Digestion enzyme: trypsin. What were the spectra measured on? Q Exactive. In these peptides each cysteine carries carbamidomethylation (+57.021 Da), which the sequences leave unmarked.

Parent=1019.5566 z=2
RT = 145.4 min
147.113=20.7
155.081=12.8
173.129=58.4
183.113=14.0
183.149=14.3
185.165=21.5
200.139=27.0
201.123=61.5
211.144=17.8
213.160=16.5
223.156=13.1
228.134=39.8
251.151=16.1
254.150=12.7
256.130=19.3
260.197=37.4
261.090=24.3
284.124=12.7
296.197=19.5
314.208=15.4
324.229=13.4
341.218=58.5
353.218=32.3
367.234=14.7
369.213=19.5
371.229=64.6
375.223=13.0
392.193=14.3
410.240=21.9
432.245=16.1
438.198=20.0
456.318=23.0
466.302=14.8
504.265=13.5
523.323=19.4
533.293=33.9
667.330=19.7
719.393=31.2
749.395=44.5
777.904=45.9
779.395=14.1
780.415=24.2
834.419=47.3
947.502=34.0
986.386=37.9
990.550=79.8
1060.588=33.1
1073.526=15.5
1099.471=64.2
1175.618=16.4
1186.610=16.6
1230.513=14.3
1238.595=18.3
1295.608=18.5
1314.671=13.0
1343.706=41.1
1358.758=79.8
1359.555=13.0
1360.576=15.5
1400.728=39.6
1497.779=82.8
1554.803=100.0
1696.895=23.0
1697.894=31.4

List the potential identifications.
TVLGIGPGPADLIDSVTGDLK
Match probability: 0.99
Alternatives: none found

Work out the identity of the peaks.
y1+ = 147.113; y2+ = 260.197; y3+ = 375.223; y4+ = 432.245; y5+ = 533.293; y7+ = 719.393; y8+ = 834.419; y9+ = 947.502; y10+ = 1060.588; y11+ = 1175.618; y13+ = 1343.706; y14+ = 1400.728; y15+ = 1497.779; y15++ = 749.395; y16+ = 1554.803; y16++ = 777.904; b2+ = 201.123; b3+ = 314.208; b4+ = 371.229; b2-H2O+ = 183.113; b3-H2O+ = 296.197; b4-H2O+ = 353.218; b5-H2O+ = 466.302; b6-H2O+ = 523.323; a2+ = 173.129; internal GP = 155.081; internal VL-CO = 185.165; internal VL = 213.160; internal GIG = 228.134; internal PAD = 284.124; internal LGIG = 341.218; internal PGPAD = 438.198

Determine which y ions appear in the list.
y1, y2, y3, y4, y5, y7, y8, y9, y10, y11, y13, y14, y15 and y16.